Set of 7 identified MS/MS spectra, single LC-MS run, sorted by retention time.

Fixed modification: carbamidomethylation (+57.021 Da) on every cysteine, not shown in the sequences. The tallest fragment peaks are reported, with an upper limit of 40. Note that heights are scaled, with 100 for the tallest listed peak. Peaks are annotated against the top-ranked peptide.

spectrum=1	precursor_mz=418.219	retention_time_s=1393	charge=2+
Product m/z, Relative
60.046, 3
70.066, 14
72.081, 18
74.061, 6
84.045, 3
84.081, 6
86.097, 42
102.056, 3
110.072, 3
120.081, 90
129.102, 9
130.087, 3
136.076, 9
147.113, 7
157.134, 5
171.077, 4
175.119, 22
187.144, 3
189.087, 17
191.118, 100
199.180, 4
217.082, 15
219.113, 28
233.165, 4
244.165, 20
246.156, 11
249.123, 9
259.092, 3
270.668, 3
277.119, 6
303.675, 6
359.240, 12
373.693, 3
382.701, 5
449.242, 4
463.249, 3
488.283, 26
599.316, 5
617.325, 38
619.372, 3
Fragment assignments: 175.119 y1 +R; 246.156 y2 +A; 359.240 y3 +L; 488.283 y4 +E; 617.325 y5 +E; 382.701 y6 2+ +F; 219.113 b2 +AF; 599.316 y5-H2O; 373.693 y6-H2O 2+; 191.118 a2; 249.123 internal-FE-CO; 259.092 internal-EE; 277.119 internal-FE; 84.045 Imm-E-H2O; 86.097 Imm-L/I; 102.056 Imm-E; 120.081 Imm-F
Peptide matches:
* AFEELAR | 99%

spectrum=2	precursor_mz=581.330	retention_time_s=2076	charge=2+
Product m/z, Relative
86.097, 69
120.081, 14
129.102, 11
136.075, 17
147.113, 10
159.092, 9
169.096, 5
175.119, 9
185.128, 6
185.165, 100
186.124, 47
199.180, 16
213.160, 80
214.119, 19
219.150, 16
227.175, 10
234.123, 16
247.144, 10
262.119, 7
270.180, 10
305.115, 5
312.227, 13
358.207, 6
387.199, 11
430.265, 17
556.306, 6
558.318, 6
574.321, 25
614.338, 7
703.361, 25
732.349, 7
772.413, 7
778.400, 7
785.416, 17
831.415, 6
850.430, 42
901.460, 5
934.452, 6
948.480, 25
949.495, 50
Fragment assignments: 147.113 y1 +K; 430.265 y4 +PSV; 574.321 y6 +GS; 703.361 y7 +E; 850.430 y8 +F; 949.495 y9 +V; 213.160 b2 +VI; 312.227 b3 +V; 129.102 y1-H2O; 556.306 y6-H2O; 185.165 a2; 219.150 internal-VF-CO; 247.144 internal-VF; 86.097 Imm-L/I; 120.081 Imm-F
Peptide matches:
* VIVFEGSPSVK | 99%

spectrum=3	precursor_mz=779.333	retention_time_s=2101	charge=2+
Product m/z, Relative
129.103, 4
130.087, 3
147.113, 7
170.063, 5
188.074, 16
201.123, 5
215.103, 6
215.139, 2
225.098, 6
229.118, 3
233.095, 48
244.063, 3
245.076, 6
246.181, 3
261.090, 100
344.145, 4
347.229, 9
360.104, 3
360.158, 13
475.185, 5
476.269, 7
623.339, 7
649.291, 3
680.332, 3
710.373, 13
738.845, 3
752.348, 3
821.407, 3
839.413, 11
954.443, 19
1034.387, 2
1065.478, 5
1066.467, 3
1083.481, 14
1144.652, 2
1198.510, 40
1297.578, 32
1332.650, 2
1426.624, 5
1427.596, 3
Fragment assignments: 147.113 y1 +K; 246.181 y2 +V; 347.229 y3 +T; 476.269 y4 +E; 623.339 y5 +F; 710.373 y6 +S; 839.413 y7 +E; 954.443 y8 +D; 1083.481 y9 +E; 1198.510 y10 +D; 1297.578 y11 +V; 649.291 y11 2+; 1426.624 y12 +E; 261.090 b2 +ME; 360.158 b3 +V; 475.185 b4 +D; 129.103 y1-H2O; 130.087 y1-NH3; 821.407 y7-H2O; 1065.478 y9-H2O; 233.095 a2; 201.123 internal-TV; 215.103 internal-VD; 229.118 internal-EV; 245.076 internal-DE; 344.145 internal-EVD; 360.104 internal-DED
Peptide matches:
* MEVDEDESFETVK | 99%

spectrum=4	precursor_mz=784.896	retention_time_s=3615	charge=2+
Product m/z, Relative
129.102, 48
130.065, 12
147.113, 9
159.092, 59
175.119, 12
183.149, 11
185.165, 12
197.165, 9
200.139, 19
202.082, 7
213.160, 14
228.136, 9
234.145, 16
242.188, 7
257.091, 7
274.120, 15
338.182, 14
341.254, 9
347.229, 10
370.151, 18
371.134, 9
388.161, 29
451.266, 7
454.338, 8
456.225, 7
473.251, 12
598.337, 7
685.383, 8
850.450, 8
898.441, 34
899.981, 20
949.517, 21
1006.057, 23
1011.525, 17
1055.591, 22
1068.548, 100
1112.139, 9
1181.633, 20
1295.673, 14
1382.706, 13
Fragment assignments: 175.119 y1 +R; 338.182 y2 +Y; 451.266 y3 +I; 598.337 y4 +F; 898.441 y7 +DGQ; 1011.525 y8 +L; 1068.548 y9 +G; 1181.633 y10 +I; 1295.673 y11 +N; 1382.706 y12 +S; 274.120 b2 +WS; 388.161 b3 +N; 370.151 b3-H2O; 371.134 b3-NH3; 200.139 internal-NI-CO; 202.082 internal-SN; 228.136 internal-NI; 159.092 Imm-W
Peptide matches:
* WSNIGLDGQFIYR | 99%

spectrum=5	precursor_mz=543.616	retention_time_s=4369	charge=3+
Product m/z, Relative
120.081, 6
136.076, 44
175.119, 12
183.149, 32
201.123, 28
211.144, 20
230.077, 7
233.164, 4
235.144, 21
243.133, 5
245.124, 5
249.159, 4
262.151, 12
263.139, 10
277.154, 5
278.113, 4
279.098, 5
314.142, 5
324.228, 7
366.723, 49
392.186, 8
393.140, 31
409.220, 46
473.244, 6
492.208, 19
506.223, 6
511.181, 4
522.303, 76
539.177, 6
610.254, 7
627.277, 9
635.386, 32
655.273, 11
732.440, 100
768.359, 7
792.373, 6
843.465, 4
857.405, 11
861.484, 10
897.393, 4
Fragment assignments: 175.119 y1 +R; 262.151 y2 +S; 409.220 y3 +F; 522.303 y4 +L; 635.386 y5 +L; 732.440 y6 +P; 366.723 y6 2+; 861.484 y7 +E; 263.139 b2 +VY; 492.208 b4 +ND; 655.273 b5 +Y; 768.359 b6 +L; 897.393 b7 +E; 843.465 y7-H2O; 235.144 a2; 627.277 a5; 183.149 internal-PL-CO; 211.144 internal-PL; 230.077 internal-ND; 243.133 internal-LE; 249.159 internal-YL-CO; 277.154 internal-YL; 278.113 internal-YN; 279.098 internal-DY; 324.228 internal-PLL; 393.140 internal-YND; 506.223 internal-NDYL; 120.081 Imm-F; 136.076 Imm-Y
Peptide matches:
* VYNDYLEPLLFSR | 99%

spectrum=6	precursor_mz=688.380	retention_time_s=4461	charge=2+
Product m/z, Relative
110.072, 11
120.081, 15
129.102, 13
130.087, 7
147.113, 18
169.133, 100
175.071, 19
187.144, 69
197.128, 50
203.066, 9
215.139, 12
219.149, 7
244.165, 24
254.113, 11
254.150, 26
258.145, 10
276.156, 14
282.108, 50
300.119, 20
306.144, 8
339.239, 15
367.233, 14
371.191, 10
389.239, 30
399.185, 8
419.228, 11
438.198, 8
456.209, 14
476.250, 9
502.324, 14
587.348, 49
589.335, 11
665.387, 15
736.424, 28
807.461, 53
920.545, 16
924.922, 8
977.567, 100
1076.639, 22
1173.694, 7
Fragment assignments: 147.113 y1 +K; 276.156 y2 +E; 389.239 y3 +L; 502.324 y4 +I; 665.387 y5 +Y; 736.424 y6 +A; 807.461 y7 +A; 920.545 y8 +L; 977.567 y9 +G; 1076.639 y10 +V; 1173.694 y11 +P; 587.348 y11 2+; 203.066 b2 +DS; 300.119 b3 +P; 399.185 b4 +V; 456.209 b5 +G; 129.102 y1-H2O; 130.087 y1-NH3; 258.145 y2-H2O; 282.108 b3-H2O; 438.198 b5-H2O; 175.071 a2; 371.191 a4; 169.133 internal-PV-CO; 197.128 internal-PV; 254.150 internal-PVG; 306.144 internal-AAY; 367.233 internal-PVGL; 419.228 internal-LAAY
Peptide matches:
* DSPVGLAAYILEK | 99%

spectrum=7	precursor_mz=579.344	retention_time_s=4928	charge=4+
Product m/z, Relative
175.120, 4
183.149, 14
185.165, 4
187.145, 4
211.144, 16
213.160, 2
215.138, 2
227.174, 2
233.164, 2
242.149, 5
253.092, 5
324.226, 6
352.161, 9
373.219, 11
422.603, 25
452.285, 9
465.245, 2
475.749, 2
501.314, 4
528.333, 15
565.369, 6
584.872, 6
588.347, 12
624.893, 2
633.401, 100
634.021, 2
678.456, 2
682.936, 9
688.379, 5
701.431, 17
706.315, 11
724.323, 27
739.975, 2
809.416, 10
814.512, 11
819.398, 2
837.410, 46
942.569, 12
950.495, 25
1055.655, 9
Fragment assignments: 175.120 y1 +R; 373.219 y3 +PT; 501.314 y4 +K; 588.347 y5 +S; 701.431 y6 +L; 814.512 y7 +I; 942.569 y8 +Q; 1055.655 y9 +L; 528.333 y9 2+; 584.872 y10 2+ +L; 633.401 y11 2+ +P; 422.603 y11 3+; 682.936 y12 2+ +V; 253.092 b2 +DH; 352.161 b3 +V; 465.245 b4 +L; 724.323 b7 +DSG; 837.410 b8 +I; 950.495 b9 +L; 475.749 b9 2+; 624.893 y11-NH3 2+; 706.315 b7-H2O; 819.398 b8-H2O; 809.416 a8; 183.149 internal-PL-CO; 185.165 internal-VL-CO; 211.144 internal-PL; 213.160 internal-VL; 227.174 internal-IL; 242.149 internal-LQ; 324.226 internal-PLL; 452.285 internal-PLLQ; 565.369 internal-PLLQI; 678.456 internal-PLLQIL
Peptide matches:
* DHVLDSGILVPLLQILSKPTR | 99%

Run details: The sample comes from Psylliodes chrysocephalus. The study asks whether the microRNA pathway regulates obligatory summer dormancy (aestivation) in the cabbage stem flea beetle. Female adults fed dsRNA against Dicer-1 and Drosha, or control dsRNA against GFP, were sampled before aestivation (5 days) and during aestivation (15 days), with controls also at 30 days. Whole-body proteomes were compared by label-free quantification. The sample: material: whole body, adult females (pool of 4). The digestion used trypsin. MS instrument: Q Exactive | fragmentation: HCD.